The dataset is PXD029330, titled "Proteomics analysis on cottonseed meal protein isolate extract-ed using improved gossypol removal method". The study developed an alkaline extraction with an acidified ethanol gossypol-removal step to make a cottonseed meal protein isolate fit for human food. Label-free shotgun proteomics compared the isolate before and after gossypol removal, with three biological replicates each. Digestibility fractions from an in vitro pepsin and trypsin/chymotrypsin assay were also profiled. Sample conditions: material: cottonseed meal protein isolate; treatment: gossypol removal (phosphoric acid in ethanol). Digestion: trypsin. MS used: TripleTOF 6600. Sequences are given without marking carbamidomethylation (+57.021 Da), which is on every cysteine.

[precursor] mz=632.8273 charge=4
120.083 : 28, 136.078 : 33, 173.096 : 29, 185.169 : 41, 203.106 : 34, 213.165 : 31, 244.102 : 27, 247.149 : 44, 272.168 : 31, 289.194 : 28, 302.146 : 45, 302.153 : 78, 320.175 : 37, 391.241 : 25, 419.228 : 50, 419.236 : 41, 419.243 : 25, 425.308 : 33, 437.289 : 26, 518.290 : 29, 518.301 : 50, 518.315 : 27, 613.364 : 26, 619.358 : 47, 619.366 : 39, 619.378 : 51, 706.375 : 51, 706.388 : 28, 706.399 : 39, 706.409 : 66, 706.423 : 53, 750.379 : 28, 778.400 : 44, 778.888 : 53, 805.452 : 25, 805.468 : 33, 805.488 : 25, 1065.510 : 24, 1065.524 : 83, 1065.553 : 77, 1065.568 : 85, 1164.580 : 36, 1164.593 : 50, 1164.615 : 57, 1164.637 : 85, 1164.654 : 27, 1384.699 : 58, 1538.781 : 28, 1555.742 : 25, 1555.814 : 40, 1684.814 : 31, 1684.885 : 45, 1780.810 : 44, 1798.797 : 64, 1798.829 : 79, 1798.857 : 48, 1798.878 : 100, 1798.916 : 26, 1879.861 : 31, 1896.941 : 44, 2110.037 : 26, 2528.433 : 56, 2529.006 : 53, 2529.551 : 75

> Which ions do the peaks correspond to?
m/z 120.08: Imm-F
m/z 136.08: Imm-Y
m/z 272.17: y2
m/z 302.15: b3-H2O
m/z 419.23: b4
m/z 518.30: b5
m/z 613.36: b6-H2O
m/z 619.37: y5
m/z 706.40: y6
m/z 778.40: y14^2
m/z 805.47: y7
m/z 1065.55: y9
m/z 1164.62: y10
m/z 1384.70: y12
m/z 1555.74: y14
m/z 1684.81: y15
m/z 1780.81: y16-H2O
m/z 1798.86: y16
m/z 2110.04: y19

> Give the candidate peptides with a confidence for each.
{"ATFVVLVNEGNGYVEMVSPHLPR": "99%"}

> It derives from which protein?
Vicilin C72 (P09801), residues 439 to 461; the same sequence is also encoded elsewhere (other genes: 2).

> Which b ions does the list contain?
b4 and b5.

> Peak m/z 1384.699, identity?
Ion: y12. m/z: 1384.699. Corresponds to the last 12 residues (GYVEMVSPHLPR), charge 1+.